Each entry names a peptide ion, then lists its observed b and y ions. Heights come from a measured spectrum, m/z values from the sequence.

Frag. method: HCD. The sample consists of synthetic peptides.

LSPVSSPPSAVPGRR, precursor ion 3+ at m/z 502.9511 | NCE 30
175.119	3	y(1)
201.123	5	b(2)
243.151	3	y(4)++
420.246	2	y(8)++
468.772	23	y(9)++
485.294	6	y(4)
512.288	13	y(10)++
555.804	100	y(11)++
605.339	27	y(12)++
653.865	30	y(13)++
697.381	4	y(14)++
839.485	2	y(8)

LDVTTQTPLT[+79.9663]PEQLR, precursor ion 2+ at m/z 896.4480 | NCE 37
175.119	9	y(1)
229.118	23	b(2)
288.203	3	y(2)
328.187	8	b(3)
416.262	12	y(3)
429.234	9	b(4)
642.357	100	y(5)
1033.508	14	y(8)
1134.555	3	y(9)

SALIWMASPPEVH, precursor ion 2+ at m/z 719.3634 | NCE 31
156.077	15	y(1)
159.076	9	b(2)
255.145	7	y(2)
272.160	81	b(3)
384.188	1	y(3)
385.245	22	b(4)
481.241	12	y(4)
527.245	1	y(9)++
571.324	11	b(5)
578.293	100	y(5)
665.325	33	y(6)
702.364	5	b(6)
736.362	30	y(7)
773.401	3	b(7)
860.433	2	b(8)
867.403	32	y(8)
1053.482	39	y(9)
1166.566	4	y(10)

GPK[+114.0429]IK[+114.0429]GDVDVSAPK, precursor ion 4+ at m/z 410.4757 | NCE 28
147.113	14	y(1)
155.081	6	b(2)
199.113	2	b(3)++
201.621	5	y(4)++
244.166	100	y(2)
251.155	4	y(5)++
315.203	23	y(3)
376.724	3	b(5)++
380.200	1	b(9)+++
397.219	27	b(3)
402.235	92	y(4)
462.749	9	b(7)++
501.303	19	y(5)
510.303	21	b(4)
512.283	6	b(8)++
565.296	2	y(10)++
569.796	16	b(9)++
616.330	13	y(6)
619.330	1	b(10)++
752.441	11	b(5)
809.463	2	b(6)
924.490	4	b(7)

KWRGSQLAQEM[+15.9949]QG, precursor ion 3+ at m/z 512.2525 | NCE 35
204.098	30	y(2)
308.172	3	b(5)++
351.133	6	y(3)
372.201	12	b(6)++
428.743	36	b(7)++
464.262	66	b(8)++
471.283	2	b(3)
528.291	92	b(9)++
592.812	100	b(10)++
666.330	20	b(11)++
743.395	8	b(6)
856.479	9	b(7)
927.516	18	b(8)
1055.574	4	b(9)
1184.617	1	b(10)

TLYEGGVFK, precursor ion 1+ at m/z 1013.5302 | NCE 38
147.113	41	y(1)
215.139	75	b(2)
294.181	100	y(2)
378.202	16	b(3)
393.250	10	y(3)
450.271	17	y(4)
507.293	33	y(5)
621.288	5	b(6)
636.335	14	y(6)
720.356	1	b(7)
799.398	9	y(7)
912.483	2	y(8)

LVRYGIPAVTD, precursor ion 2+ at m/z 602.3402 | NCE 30
134.045	20	y(1)
213.160	6	b(2)
235.092	100	y(2)
334.161	8	y(3)
400.245	22	b(7)++
435.763	9	b(8)++
485.298	12	b(9)++
496.264	6	y(9)++
502.251	28	y(5)
535.821	10	b(10)++
589.346	7	b(5)
702.430	80	b(6)
870.520	74	b(8)
969.588	80	b(9)
991.521	6	y(9)

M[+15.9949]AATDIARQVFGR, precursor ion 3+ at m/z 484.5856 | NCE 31
175.119	8	y(1)
219.080	15	b(2)
232.140	3	y(2)
290.117	7	b(3)
379.209	8	y(3)
381.722	2	y(6)++
417.241	19	y(7)++
473.783	71	y(8)++
478.277	4	y(4)
531.296	29	y(9)++
581.820	63	y(10)++
606.336	7	y(5)
617.339	100	y(11)++
652.857	53	y(12)++

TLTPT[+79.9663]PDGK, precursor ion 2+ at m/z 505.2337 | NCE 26
147.113	7	y(1)
204.134	18	y(2)
215.139	79	b(2)
316.187	25	b(3)
347.644	20	y(6)++
398.168	28	y(7)++
416.214	28	y(4)
597.228	5	y(5)
694.281	75	y(6)
795.328	100	y(7)